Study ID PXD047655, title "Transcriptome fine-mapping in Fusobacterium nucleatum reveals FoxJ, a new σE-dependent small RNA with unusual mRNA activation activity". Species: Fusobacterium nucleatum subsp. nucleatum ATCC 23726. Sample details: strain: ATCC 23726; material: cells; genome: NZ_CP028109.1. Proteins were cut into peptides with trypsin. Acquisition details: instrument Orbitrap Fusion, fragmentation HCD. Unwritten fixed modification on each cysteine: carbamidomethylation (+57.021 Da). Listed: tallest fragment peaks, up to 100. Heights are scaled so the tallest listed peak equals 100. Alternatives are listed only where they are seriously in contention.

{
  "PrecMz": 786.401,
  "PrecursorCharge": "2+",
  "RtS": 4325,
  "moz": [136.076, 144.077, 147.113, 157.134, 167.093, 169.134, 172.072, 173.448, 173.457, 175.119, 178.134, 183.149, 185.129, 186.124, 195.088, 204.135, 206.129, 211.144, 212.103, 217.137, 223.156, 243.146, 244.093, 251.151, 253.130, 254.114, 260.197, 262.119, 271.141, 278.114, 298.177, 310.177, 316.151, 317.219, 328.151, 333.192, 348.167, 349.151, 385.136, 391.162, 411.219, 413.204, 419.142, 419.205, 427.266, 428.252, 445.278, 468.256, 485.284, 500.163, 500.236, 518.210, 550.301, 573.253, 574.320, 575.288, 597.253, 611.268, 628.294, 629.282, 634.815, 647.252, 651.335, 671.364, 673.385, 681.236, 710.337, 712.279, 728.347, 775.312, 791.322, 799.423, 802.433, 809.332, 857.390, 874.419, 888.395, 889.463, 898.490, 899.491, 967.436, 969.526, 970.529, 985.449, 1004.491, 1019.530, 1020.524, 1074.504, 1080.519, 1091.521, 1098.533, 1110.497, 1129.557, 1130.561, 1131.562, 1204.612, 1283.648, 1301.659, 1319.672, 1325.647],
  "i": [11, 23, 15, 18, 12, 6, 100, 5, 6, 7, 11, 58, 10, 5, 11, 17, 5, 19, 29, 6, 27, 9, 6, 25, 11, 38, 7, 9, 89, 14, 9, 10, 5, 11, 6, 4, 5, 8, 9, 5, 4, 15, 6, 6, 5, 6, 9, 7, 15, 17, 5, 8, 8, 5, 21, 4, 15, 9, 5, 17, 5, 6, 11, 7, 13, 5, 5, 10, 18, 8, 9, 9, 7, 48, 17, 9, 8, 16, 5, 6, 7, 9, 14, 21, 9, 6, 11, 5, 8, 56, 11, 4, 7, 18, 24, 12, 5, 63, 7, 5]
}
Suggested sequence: NGVPISDSEVEQIGK (99%)
Modified residues: none
Share of listed intensity explained: 50%
Cleavages seen: 13 of 14
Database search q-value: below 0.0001
Source protein: Outer membrane autotransporter barrel domain protein (HMPREF0397_0489, D5RBA4)
Position in protein: 3296-3310
Species: Fusobacterium nucleatum
Observed mass: 1570.787 Da
Marked peaks: a2 144.08 | y1 147.11 | b2 172.07 | PI-CO internal 183.15 | y2-H2O 186.12 | y2 204.14 | PI internal 211.14 | a3 243.15 | b3-H2O 253.13 | b3-NH3 254.11 | b3 271.14 | PIS internal 298.18 | ISD internal 316.15 | y3 317.22 | PISD internal 413.20 | SDSE internal 419.14 | y4-H2O 427.27 | y4-NH3 428.25 | y4 445.28 | PISDS internal 500.24 | b6-H2O 550.30 | y5 574.32 | PISDSE internal 629.28 | y12^2 651.34 | y6 673.39 | y7 802.43 | y8 889.46 | y9 1004.49 | y10-NH3 1074.50 | y10 1091.52 | b11-NH3 1110.50 | y11 1204.61 | y12-H2O 1283.65 | y12 1301.66